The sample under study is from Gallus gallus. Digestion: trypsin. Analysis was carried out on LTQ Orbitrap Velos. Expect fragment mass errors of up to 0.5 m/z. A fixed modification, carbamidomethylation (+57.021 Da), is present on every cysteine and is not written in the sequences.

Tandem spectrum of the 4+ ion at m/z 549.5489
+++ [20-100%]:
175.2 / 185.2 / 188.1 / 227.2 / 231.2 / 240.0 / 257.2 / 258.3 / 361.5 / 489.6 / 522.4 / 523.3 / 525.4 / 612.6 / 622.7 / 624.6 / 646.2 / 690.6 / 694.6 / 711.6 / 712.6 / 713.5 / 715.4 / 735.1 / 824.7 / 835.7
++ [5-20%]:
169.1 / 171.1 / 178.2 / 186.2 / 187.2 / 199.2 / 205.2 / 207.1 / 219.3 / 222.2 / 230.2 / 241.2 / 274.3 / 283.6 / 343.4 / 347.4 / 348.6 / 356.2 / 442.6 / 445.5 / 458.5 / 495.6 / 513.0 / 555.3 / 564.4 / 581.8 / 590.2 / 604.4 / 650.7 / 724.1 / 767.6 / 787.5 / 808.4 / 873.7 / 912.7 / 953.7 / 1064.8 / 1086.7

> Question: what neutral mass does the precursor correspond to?
By the relation M = (m/z − 1.00728) × 4, M is 2194.166 Da.

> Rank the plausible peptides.
KGQGLKHFAM(+15.99)QELSVHLQK
Estimated confidence: 0.99

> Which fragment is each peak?
258.3 y2-NH3, 525.4 y4, 612.6 b6, 624.6 y5, 650.7 y11^2+, 694.6 y6-NH3, 711.6 y6, 712.6 y6 isotope, 724.1 y12^2+, 824.7 y7, 953.7 y8